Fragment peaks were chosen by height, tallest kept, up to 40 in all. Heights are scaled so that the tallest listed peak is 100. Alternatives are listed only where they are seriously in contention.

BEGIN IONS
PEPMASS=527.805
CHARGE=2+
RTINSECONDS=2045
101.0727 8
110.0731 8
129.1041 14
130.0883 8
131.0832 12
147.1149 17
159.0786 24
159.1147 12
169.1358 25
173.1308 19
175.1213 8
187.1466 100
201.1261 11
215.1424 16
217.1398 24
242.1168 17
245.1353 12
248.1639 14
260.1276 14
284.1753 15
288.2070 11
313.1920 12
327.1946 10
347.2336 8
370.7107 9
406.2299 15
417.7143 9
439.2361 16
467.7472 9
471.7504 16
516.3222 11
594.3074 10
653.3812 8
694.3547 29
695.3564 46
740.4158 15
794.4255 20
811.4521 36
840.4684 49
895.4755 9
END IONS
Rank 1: TISELNIHK
Confidence in the match: 0.90
Modified residues: none
Calculated monoisotopic mass: 1053.5819 Da
Intensity explained: 29%
Backbone bonds with an ion: 3 of 8
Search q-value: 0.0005
Precursor neutral mass: 1053.595 Da
Order not fixed by the main ion series: T1-I2, S3-I7
Peak annotations: 187.1466 [a2] | 840.4684 [y7] | 147.1149 [y1] | 215.1424 [b2] | 284.1753 [y2] | 130.0883 [y1-NH3] | 110.0731 [imm(H)]

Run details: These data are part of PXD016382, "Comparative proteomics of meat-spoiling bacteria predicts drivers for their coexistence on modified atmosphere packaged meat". Enzyme: trypsin. Acquired on Q Exactive HF-X with HCD.